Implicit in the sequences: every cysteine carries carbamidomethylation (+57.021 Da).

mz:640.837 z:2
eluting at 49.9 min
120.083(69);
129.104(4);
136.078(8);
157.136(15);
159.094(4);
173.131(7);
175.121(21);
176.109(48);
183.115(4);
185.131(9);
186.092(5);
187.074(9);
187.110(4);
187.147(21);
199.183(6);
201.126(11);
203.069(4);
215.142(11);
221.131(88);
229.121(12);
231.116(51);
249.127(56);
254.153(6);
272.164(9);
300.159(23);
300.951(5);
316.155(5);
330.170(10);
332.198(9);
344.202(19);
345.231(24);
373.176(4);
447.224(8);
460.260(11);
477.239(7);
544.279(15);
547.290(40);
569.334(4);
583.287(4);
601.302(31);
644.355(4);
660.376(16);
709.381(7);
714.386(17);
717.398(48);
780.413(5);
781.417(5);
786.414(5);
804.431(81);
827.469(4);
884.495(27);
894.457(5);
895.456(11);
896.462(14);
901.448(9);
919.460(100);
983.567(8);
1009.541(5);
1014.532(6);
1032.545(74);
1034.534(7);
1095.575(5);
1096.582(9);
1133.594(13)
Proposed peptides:
1) FTLDSGLSDAVR (confidence 99%)
Modifications: none | Matched intensity: 71% | Bond coverage: 10 of 11 | Species: Carnobacterium maltaromaticum | Neutral mass: 1279.659 Da | Order not shown by the fragments: A10-V11
Explained peaks: 120.083 = Imm-F, 173.131 = int(LS-CO), 175.121 = y1, 183.115 = int(LS-H2O), 187.074 = int(DA), 187.147 = int(TL-CO), 201.126 = int(LS), 203.069 = int(DS), 215.142 = int(TL), 221.131 = a2, 229.121 = int(LD), 231.116 = b2-H2O, 249.127 = b2, 316.155 = int(LDS), 330.170 = int(TLD), 344.202 = b3-H2O, 345.231 = y3, 373.176 = int(LDSG), 460.260 = y4, 477.239 = b4, 547.290 = y5, 660.376 = y6, 717.398 = y7, 786.414 = y8-H2O, 804.431 = y8, 901.448 = y9-H2O, 919.460 = y9, 1014.532 = y10-H2O, 1032.545 = y10, 1133.594 = y11

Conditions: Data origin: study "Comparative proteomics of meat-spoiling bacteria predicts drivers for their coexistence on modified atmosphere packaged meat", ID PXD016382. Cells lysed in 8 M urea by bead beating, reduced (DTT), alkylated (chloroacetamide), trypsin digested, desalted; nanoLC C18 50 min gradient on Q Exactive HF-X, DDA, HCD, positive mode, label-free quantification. Conditions of this sample: material: bacterial cells; medium: meat simulation medium; time: exponential growth phase. The proteins underwent trypsin digestion. Instrument: Q Exactive HF-X, HCD.